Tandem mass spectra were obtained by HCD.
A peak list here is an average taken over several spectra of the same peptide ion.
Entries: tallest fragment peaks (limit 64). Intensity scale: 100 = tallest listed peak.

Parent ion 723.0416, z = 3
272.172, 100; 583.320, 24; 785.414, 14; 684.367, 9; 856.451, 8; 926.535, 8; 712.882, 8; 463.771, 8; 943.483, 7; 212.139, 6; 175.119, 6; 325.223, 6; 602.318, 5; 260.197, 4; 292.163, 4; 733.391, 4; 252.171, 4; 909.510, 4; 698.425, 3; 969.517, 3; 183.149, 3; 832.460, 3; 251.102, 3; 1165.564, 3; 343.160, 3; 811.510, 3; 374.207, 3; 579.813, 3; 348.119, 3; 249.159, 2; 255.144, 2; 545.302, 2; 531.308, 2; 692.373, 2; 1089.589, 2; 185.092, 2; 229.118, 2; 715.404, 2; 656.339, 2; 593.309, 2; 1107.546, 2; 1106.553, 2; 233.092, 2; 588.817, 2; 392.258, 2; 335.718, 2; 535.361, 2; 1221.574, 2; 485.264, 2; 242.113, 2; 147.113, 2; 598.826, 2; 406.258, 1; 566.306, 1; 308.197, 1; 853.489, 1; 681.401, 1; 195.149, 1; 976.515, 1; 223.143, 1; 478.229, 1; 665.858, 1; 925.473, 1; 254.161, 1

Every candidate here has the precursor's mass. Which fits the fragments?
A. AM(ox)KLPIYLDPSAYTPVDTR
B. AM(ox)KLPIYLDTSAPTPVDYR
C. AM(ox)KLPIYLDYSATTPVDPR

C

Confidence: 98%
Assignments: 175.119 y1; 272.172 y2; 583.320 y5; 292.163 y5(2+); 684.367 y6; 785.414 y7; 856.451 y8; 943.483 y9; 1106.553 y10; 1221.574 y11; 656.339 b11(2+); 254.161 y2-H2O; 255.144 y2-NH3; 925.473 y9-H2O; 229.118 int LD; 233.092 int YS-H2O; 251.102 int YS; 374.207 int PIY; 602.318 int PIYLD; 1107.546 y10 isotope